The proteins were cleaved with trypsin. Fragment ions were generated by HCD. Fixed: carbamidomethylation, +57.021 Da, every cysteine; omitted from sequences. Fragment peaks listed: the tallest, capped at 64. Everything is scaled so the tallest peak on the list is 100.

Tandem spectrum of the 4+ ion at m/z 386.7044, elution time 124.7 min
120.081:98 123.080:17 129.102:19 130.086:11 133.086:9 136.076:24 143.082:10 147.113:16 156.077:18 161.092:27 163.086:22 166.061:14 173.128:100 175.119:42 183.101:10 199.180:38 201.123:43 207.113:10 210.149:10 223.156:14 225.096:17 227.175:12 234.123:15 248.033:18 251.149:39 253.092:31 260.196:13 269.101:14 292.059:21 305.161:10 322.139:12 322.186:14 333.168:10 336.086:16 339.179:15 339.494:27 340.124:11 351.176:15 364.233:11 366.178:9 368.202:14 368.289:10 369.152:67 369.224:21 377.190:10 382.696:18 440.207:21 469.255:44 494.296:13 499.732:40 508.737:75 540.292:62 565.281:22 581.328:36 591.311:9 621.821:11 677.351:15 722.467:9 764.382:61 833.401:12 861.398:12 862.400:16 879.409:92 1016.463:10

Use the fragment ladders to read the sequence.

The neutral mass calculated from the precursor m/z 386.7044 and charge 4+ is 1542.788 Da.

The y-ion series, read from the C-terminus, with a start of 19.018 (water plus a proton):
y1 175.119: +156.101 = R
y2 322.186: +147.067 = F
y3 469.255: +147.069 = F
y4 540.292: +71.037 = A
y5 677.351: +137.059 = H
y6 764.382: +87.031 = S
y7 879.409: +115.027 = a gap consistent with D
y8 1016.463: +137.054 = H
The gap from the last y ion to the whole peptide (MH+) is 527.33, which corresponds to a gap that this step does not resolve

Sequence with mass gaps: <gap 527.33>H<gap 115.027>SHAFFR.

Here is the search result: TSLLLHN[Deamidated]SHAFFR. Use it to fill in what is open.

The gap of 527.33 is TSLLL, calculated 527.332.
The gap of 115.027 is N[Deamidated], calculated 115.027.
The whole peptide comes to 1542.794 Da, against 1542.788 measured.

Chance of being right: 0.99
Peak assignments: {"175.119": "y1", "322.186": "y2", "469.255": "y3", "540.292": "y4", "677.351": "y5", "339.179": "y5^2+", "764.382": "y6", "382.696": "y6^2+", "879.409": "y7", "440.207": "y7^2+", "1016.463": "y8", "508.737": "y8^2+", "339.494": "y8^3+", "565.281": "y9^2+", "377.190": "y9^3+", "621.821": "y10^2+", "305.161": "y2-NH3", "861.398": "y7-H2O", "499.732": "y8-H2O^2+", "161.092": "a2", "173.128": "int. SL-CO", "199.180": "int. LL-CO", "201.123": "int. SL", "223.156": "int. LH-CO", "225.096": "int. SH", "227.175": "int. LL", "251.149": "int. LH", "253.092": "int. HN[Deamidated]", "340.124": "int. HN[Deamidated]S", "364.233": "int. LLH", "366.178": "int. LHN[Deamidated]", "120.081": "immonium F"}